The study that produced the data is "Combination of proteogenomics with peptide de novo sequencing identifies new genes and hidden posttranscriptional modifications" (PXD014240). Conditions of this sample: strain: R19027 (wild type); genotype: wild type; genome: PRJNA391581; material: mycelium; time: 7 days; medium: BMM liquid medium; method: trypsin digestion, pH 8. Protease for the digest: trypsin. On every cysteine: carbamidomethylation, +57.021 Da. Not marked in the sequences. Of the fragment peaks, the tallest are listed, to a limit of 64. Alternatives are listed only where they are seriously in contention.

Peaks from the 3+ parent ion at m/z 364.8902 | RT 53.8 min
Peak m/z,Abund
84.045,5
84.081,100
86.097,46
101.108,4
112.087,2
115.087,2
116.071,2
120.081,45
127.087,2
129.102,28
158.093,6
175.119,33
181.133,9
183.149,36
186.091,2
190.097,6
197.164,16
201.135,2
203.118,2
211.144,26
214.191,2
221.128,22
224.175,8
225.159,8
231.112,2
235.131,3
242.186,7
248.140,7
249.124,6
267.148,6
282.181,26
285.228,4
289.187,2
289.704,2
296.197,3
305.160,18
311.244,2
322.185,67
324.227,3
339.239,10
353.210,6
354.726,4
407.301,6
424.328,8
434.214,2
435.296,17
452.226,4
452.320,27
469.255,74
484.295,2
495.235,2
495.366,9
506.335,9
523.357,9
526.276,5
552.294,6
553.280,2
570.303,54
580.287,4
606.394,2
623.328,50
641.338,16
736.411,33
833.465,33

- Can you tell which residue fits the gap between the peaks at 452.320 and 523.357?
  Difference 71.037, in line with alanine (A) (residue mass 71.037).

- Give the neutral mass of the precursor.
  Using (m/z − 1.00728) × 3, the mass is 1091.649 Da.

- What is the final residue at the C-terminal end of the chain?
  R (arginine).

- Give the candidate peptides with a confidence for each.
    KLPLATFFR, 0.99

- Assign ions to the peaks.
  84.081 -> Imm-K-NH3; 86.097 -> Imm-L/I; 101.108 -> a1; 112.087 -> Imm-R-NH3; 120.081 -> Imm-F; 158.093 -> y1-NH3; 175.119 -> y1; 183.149 -> int LP-CO; 211.144 -> int LP; 214.191 -> a2; 221.128 -> int TF-CO; 224.175 -> b2-H2O; 225.159 -> b2-NH3; 231.112 -> int TF-H2O; 235.131 -> y3²⁺; 242.186 -> b2; 249.124 -> int TF; 282.181 -> int PLA; 305.160 -> y2-NH3; 311.244 -> a3; 322.185 -> y2; 324.227 -> int LPL; 339.239 -> b3; 424.328 -> a4; 435.296 -> b4-NH3; 452.226 -> y3-NH3; 452.320 -> b4; 469.255 -> y3; 495.366 -> a5; 506.335 -> b5-NH3; 523.357 -> b5; 552.294 -> y4-H2O; 553.280 -> y4-NH3; 570.303 -> y4; 606.394 -> b6-H2O; 623.328 -> y5-H2O; 641.338 -> y5; 736.411 -> y6-H2O; 833.465 -> y7-H2O

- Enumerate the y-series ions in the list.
  y1, y2, y3, y4 and y5.

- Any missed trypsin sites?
  Yes: after K1 (1 in all).